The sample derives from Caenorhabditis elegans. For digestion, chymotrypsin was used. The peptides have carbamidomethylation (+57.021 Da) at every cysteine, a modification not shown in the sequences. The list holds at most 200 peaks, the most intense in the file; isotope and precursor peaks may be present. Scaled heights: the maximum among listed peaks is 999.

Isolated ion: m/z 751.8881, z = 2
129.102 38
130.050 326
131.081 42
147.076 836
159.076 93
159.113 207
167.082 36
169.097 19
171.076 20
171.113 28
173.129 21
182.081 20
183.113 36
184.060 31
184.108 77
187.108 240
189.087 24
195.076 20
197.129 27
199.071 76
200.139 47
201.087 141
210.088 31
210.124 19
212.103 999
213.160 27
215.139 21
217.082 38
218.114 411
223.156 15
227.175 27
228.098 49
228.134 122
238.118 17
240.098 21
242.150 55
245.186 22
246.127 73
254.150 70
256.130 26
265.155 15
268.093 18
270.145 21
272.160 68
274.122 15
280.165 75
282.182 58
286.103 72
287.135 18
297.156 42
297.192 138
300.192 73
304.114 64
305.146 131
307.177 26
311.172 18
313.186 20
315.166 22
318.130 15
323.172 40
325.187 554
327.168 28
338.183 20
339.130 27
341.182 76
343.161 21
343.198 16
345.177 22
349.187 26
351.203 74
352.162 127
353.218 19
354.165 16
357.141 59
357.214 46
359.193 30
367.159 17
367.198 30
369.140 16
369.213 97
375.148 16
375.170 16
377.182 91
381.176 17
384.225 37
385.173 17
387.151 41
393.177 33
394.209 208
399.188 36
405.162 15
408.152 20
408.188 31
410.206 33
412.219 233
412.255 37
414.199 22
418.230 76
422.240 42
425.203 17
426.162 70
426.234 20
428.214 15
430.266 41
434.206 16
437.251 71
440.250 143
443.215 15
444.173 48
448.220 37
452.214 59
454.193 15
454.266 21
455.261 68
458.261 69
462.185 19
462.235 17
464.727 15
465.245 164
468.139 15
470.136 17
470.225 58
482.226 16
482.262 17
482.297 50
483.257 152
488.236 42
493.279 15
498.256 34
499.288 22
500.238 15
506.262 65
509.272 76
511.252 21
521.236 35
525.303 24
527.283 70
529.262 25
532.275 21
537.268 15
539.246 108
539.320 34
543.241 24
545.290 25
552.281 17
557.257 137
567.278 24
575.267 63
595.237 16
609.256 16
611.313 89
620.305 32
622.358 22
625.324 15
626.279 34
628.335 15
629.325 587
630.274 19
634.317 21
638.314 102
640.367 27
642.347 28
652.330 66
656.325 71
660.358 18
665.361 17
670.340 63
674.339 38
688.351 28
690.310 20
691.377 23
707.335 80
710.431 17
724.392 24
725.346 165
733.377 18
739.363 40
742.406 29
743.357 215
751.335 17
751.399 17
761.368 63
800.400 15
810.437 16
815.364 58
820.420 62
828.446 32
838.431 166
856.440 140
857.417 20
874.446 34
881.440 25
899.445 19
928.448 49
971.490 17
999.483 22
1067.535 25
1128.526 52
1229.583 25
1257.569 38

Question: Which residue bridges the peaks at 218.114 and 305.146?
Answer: The gap comes to 87.032. The residue that fits is serine (S), residue mass 87.032.

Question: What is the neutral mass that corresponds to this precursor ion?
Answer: Using (m/z − 1.00728) × 2, the mass is 1501.762 Da.

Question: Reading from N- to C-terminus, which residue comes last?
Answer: The residue is glutamine (Q).

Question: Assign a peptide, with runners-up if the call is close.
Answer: SVLGTSESIPNISAQ (prob. 0.99)

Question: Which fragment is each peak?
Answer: 147.076: y1; 218.114: y2; 305.146: y3; 418.230: y4; 532.275: y5; 629.325: y6; 742.406: y7; 187.108: b2; 300.192: b3; 357.214: b4; 458.261: b5; 545.290: b6; 674.339: b7; 761.368: b8; 874.446: b9; 130.050: y1-NH3; 201.087: y2-NH3; 287.135: y3-H2O; 611.313: y6-H2O; 724.392: y7-H2O; 169.097: b2-H2O; 282.182: b3-H2O; 440.250: b5-H2O; 527.283: b6-H2O; 656.325: b7-H2O; 743.357: b8-H2O; 856.440: b9-H2O; 1067.535: b11-H2O; 159.113: a2; 430.266: a5; 733.377: a8; 254.150: internal LGT-H2O; 272.160: internal LGT; 286.103: internal SES-H2O; 297.156: internal NIS-H2O; 304.114: internal SES; 315.166: internal NIS; 318.130: internal TSE; 325.187: internal IPN; 359.193: internal LGTS; 375.148: internal GTSE; 405.162: internal TSES; 412.219: internal SIPN; 483.257: internal PNISA

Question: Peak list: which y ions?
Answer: y1, y2, y3, y4, y5, y6 and y7.